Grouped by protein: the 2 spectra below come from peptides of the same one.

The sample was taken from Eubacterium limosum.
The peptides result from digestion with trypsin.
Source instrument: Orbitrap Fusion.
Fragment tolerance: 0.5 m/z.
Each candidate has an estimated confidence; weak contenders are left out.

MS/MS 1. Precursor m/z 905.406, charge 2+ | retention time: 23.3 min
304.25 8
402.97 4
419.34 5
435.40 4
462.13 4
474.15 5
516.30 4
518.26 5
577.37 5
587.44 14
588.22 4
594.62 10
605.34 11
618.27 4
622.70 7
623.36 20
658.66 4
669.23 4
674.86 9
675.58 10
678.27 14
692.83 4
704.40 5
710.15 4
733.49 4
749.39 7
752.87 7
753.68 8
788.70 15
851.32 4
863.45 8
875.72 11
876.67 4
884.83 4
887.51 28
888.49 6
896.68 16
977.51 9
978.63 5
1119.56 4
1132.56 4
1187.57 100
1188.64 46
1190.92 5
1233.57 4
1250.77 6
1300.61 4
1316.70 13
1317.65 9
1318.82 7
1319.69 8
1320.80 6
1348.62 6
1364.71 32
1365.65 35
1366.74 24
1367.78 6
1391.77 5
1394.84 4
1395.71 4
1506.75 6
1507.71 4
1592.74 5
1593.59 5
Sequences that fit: {"AYASTEPLNNAC(+57.02)VDER": "firm"}
Peak identities:
304.25 8 "y2"
402.97 4 "?"
419.34 5 "y3"
435.40 4 "?"
462.13 4 "?"
474.15 5 "?"
516.30 4 "?"
518.26 5 "y4"
577.37 5 "?"
587.44 14 "?"
588.22 4 "?"
594.62 10 "y10^2"
605.34 11 "b6-H2O"
618.27 4 "?"
622.70 7 "?"
623.36 20 "b6"
658.66 4 "?"
669.23 4 "?"
674.86 9 "?"
675.58 10 "?"
678.27 14 "y5"
692.83 4 "?"
704.40 5 "?"
710.15 4 "?"
733.49 4 "?"
749.39 7 "y6"
752.87 7 "y13^2"
753.68 8 "?"
788.70 15 "y14^2"
851.32 4 "?"
863.45 8 "y7"
875.72 11 "?"
876.67 4 "?"
884.83 4 "?"
887.51 28 "?"
888.49 6 "?"
896.68 16 "precursor-H2O^2"
977.51 9 "y8"
978.63 5 "y8 iso1"
1119.56 4 "?"
1132.56 4 "b11"
1187.57 100 "y10"
1188.64 46 "y10 iso1"
1190.92 5 "?"
1233.57 4 "?"
1250.77 6 "?"
1300.61 4 "?"
1316.70 13 "y11"
1317.65 9 "y11 iso1"
1318.82 7 "?"
1319.69 8 "?"
1320.80 6 "?"
1348.62 6 "?"
1364.71 32 "?"
1365.65 35 "?"
1366.74 24 "?"
1367.78 6 "?"
1391.77 5 "b13"
1394.84 4 "?"
1395.71 4 "?"
1506.75 6 "b14"
1507.71 4 "b14 iso1"
1592.74 5 "?"
1593.59 5 "?"

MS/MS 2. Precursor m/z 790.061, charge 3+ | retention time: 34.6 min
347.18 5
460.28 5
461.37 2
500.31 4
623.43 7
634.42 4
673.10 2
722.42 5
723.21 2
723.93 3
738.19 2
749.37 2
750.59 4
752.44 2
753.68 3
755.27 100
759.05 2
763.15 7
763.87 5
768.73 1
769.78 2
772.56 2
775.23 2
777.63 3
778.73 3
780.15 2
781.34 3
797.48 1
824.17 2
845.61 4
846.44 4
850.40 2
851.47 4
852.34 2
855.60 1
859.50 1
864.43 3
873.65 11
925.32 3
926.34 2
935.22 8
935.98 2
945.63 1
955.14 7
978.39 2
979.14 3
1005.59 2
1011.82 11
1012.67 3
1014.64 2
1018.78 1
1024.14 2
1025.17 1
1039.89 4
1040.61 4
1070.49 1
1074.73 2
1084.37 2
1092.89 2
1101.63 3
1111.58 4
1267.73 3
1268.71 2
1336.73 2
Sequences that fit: {"ALDLSPAEQVSGVSYEVYIGDR": "firm"}
Peak identities:
347.18 5 "y3"
460.28 5 "y4"
461.37 2 "y4 iso1"
500.31 4 "b5"
623.43 7 "y5"
634.42 4 "b13^2"
673.10 2 "?"
722.42 5 "?"
723.21 2 "?"
723.93 3 "?"
738.19 2 "?"
749.37 2 "?"
750.59 4 "b15-H2O^2"
752.44 2 "?"
753.68 3 "?"
755.27 100 "?"
759.05 2 "?"
763.15 7 "?"
763.87 5 "?"
768.73 1 "?"
769.78 2 "?"
772.56 2 "?"
775.23 2 "?"
777.63 3 "?"
778.73 3 "?"
780.15 2 "?"
781.34 3 "?"
797.48 1 "?"
824.17 2 "?"
845.61 4 "?"
846.44 4 "?"
850.40 2 "?"
851.47 4 "y7"
852.34 2 "y7 iso1"
855.60 1 "?"
859.50 1 "?"
864.43 3 "b17-H2O^2"
873.65 11 "b17^2"
925.32 3 "?"
926.34 2 "?"
935.22 8 "y17^2"
935.98 2 "?"
945.63 1 "?"
955.14 7 "b18^2"
978.39 2 "?"
979.14 3 "?"
1005.59 2 "?"
1011.82 11 "b19^2"
1012.67 3 "?"
1014.64 2 "?"
1018.78 1 "?"
1024.14 2 "?"
1025.17 1 "?"
1039.89 4 "?"
1040.61 4 "?"
1070.49 1 "?"
1074.73 2 "?"
1084.37 2 "?"
1092.89 2 "?"
1101.63 3 "y9"
1111.58 4 "b11"
1267.73 3 "b13"
1268.71 2 "b13 iso1"
1336.73 2 "?"

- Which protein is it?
  MurNAc-LAA domain-containing protein (B2M23_07270, A0AAC9W2P0).

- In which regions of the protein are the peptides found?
  ALDLSPAEQVSGVSYEVYIGDR (386-407), AYASTEPLNNACVDER (892-907).

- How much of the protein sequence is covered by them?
  A total of 38 of 951 residues (4%).